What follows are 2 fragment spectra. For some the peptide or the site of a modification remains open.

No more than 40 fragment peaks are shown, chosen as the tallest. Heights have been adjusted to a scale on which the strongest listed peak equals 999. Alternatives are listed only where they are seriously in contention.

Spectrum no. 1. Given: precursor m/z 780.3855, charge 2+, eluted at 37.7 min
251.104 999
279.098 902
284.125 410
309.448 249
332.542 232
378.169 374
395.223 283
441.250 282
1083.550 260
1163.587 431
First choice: DYVVEDGDIIFFK (good, 90%)
Formula: C74H106N14O23 | Mass error: +0.6 ppm | Backbone bonds with an ion: 4 of 12 | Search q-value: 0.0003
Assigned peaks: 441.250 [y3] | 1083.550 [y9] | 279.098 [b2] | 378.169 [b3] | 251.104 [a2]

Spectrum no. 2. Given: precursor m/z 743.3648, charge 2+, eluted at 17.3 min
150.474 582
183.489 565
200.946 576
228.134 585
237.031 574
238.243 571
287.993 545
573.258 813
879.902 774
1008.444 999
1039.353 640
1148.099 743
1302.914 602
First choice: NIIHGSDSVESAEK (tentative, 60%)
Assigned peaks: 1008.444 [y10] | 573.258 [y11(2+)] | 228.134 [b2]

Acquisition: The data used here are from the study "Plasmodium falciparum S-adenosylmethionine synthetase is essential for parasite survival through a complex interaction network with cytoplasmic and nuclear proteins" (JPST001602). Digestion of the proteins employed trypsin. Ion dissociation was performed by HCD.